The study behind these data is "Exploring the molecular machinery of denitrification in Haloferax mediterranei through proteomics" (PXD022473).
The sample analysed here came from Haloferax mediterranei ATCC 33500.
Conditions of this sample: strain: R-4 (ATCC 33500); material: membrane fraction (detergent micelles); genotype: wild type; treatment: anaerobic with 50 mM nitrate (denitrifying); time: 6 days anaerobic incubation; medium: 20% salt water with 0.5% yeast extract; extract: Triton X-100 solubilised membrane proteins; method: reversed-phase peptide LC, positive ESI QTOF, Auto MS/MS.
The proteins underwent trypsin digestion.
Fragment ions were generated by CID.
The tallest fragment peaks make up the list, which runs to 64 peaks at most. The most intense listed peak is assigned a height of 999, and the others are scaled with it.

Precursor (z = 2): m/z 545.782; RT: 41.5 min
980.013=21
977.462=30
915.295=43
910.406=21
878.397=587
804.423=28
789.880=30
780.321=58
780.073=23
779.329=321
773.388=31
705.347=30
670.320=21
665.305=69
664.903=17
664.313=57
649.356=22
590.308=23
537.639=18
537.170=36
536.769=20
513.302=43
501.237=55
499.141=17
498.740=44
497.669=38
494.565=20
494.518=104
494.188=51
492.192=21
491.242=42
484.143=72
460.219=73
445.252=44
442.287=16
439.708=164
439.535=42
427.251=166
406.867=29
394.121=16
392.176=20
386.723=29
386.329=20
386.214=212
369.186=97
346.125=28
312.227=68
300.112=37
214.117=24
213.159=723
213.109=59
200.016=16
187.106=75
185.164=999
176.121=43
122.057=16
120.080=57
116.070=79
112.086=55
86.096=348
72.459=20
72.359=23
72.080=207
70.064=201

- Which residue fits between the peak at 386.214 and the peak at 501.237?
  The peaks are 115.023 apart, matching aspartate (D) with residue mass 115.027.

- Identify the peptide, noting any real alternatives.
  #1 LVVDYDPNR, 99%

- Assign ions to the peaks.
  185.164 [a2], 213.159 [b2], 878.397 [y7], 86.096 [imm. L/I], 779.329 [y6], 386.214 [y3], 72.080 [imm. V], 70.064 [imm. P], 427.251 [b4], 439.708 [y7++], 369.186 [y3-NH3], 312.227 [b3], 664.313 [y5], 501.237 [y4], 112.086 [imm. R-NH3], 705.347 [b6], 977.462 [y8], 590.308 [b5], 536.769 [precursor-H2O++], 394.121 [internal-DYD]